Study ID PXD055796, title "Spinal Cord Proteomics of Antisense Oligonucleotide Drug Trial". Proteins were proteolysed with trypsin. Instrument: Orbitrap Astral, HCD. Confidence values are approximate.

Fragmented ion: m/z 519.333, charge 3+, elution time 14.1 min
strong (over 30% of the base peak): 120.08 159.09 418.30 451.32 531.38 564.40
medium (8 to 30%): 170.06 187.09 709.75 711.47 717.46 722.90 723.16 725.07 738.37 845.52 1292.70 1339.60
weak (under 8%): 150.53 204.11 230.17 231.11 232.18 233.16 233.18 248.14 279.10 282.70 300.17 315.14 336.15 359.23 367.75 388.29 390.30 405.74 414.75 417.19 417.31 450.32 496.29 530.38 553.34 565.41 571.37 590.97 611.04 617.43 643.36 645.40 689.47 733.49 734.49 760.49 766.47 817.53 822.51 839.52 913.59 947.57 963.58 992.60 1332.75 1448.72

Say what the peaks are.
451.32  y1
564.40  y2
282.70  y2++
711.47  y3
839.52  y4
418.30  b1
531.38  b2
717.46  b3
845.52  b4
992.60  b5
822.51  y4-NH3
390.30  a1
689.47  a3
817.53  a4
300.17  int. IW
315.14  int. WQ
120.08  immonium F
159.09  immonium W

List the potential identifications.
{"[TMTpro]-IIWQFIK[TMTpro]": "99%"}

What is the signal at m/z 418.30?
Ion: b1. m/z: 418.30. Corresponds to the first residue (I), charge 1+.

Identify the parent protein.
Isocitrate dehydrogenase [NADP], mitochondrial (IDH2, P48735), residues 61 to 67.

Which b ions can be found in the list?
b1, b2, b3, b4 and b5.